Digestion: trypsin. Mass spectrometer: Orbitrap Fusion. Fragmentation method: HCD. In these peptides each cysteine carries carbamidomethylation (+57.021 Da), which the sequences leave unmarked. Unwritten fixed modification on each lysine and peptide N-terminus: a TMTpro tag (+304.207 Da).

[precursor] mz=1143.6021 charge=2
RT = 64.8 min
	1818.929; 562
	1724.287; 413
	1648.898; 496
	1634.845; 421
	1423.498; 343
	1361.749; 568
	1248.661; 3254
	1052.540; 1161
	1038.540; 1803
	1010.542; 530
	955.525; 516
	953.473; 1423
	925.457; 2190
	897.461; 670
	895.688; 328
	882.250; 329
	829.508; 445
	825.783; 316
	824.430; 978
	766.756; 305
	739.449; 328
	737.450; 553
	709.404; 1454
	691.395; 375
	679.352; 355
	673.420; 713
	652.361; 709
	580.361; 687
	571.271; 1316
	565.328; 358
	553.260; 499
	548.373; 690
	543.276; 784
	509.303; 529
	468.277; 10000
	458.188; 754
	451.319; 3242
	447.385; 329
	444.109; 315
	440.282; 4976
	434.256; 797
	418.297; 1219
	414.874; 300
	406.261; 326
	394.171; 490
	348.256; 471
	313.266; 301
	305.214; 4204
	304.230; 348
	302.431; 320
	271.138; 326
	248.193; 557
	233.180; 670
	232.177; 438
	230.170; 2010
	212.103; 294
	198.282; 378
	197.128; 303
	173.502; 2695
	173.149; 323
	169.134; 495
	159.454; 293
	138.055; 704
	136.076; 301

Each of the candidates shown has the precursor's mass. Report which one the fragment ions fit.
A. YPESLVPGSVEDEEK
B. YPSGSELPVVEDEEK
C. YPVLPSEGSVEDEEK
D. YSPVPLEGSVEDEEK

YPSGSELPVVEDEEK, candidate B. Ion types: b and y; matched: 9 for A, 15 for B, 9 for C and 10 for D.

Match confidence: firm, 99%
Assignments:
  136.076 imm(Y)
  169.134 PV-28 internal
  197.128 PV internal
  305.214 tag ion
  440.282 a1
  451.319 y1
  458.188 PSGSE internal
  468.277 b1
  565.328 b2
  571.271 PSGSEL internal
  580.361 y2
  652.361 b3
  691.395 y3-18
  709.404 y3
  824.430 y4
  897.461 a6
  925.457 b6
  953.473 y5
  1010.542 a7
  1038.540 b7
  1052.540 y6
  1248.661 y8
  1361.749 y9
  1634.845 y12
  1818.929 y14